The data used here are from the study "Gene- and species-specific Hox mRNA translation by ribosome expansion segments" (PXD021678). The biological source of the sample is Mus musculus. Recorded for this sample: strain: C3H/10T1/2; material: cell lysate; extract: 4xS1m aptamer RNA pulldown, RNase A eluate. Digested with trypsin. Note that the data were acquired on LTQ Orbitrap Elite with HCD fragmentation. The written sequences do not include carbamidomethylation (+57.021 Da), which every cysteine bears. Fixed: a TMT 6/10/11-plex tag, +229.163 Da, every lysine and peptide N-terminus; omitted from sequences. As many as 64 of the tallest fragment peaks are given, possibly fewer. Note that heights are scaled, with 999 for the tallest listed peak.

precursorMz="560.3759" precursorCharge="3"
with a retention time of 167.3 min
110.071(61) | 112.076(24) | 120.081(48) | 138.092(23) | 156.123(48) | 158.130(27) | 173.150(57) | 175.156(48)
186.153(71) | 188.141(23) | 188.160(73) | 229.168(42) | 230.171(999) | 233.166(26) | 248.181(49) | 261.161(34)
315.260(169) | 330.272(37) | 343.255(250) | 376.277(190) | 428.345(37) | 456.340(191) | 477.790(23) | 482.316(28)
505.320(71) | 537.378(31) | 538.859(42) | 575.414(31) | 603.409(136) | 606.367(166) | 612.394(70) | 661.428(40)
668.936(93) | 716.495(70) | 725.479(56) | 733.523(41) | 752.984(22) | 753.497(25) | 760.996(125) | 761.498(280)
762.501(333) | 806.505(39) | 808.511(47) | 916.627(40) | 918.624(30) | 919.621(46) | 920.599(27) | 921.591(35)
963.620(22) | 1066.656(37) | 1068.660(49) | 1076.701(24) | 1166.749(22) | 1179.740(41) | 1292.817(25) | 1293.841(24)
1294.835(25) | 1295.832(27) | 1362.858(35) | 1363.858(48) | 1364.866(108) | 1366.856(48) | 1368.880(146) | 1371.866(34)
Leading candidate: LLFLKTEK (99%)
Modified residues: only the fixed ones; Formula: C72[13C]12H142N13[15N]3O18; Calculated monoisotopic mass: 1678.1002 Da; Explained intensity: 51%; Bond coverage: 7 of 7; From protein: Ribosomal L1 domain-containing protein 1 (Rsl1d1, Q8BVY0); Residues: 249-256
Annotation:
110.071(61) (?) | 112.076(24) (?) | 120.081(48) (immonium F) | 138.092(23) (?) | 156.123(48) (?) | 158.130(27) (?) | 173.150(57) (?) | 175.156(48) (?)
186.153(71) (?) | 188.141(23) (?) | 188.160(73) (?) | 229.168(42) (?) | 230.171(999) (cleaved tag) | 233.166(26) (?) | 248.181(49) (?) | 261.161(34) (?)
315.260(169) (a1) | 330.272(37) (?) | 343.255(250) (b1) | 376.277(190) (y1) | 428.345(37) (a2) | 456.340(191) (b2) | 477.790(23) (?) | 482.316(28) (y4(2+))
505.320(71) (y2) | 537.378(31) (b5(2+)) | 538.859(42) (y5(2+)) | 575.414(31) (a3) | 603.409(136) (b3) | 606.367(166) (y3) | 612.394(70) (y6(2+)) | 661.428(40) (?)
668.936(93) (y7(2+)) | 716.495(70) (b4) | 725.479(56) (?) | 733.523(41) (?) | 752.984(22) (?) | 753.497(25) (?) | 760.996(125) (?) | 761.498(280) (?)
762.501(333) (?) | 806.505(39) (?) | 808.511(47) (?) | 916.627(40) (?) | 918.624(30) (?) | 919.621(46) (?) | 920.599(27) (?) | 921.591(35) (?)
963.620(22) (y4) | 1066.656(37) (?) | 1068.660(49) (?) | 1076.701(24) (y5) | 1166.749(22) (?) | 1179.740(41) (?) | 1292.817(25) (?) | 1293.841(24) (?)
1294.835(25) (?) | 1295.832(27) (?) | 1362.858(35) (?) | 1363.858(48) (?) | 1364.866(108) (?) | 1366.856(48) (?) | 1368.880(146) (?) | 1371.866(34) (?)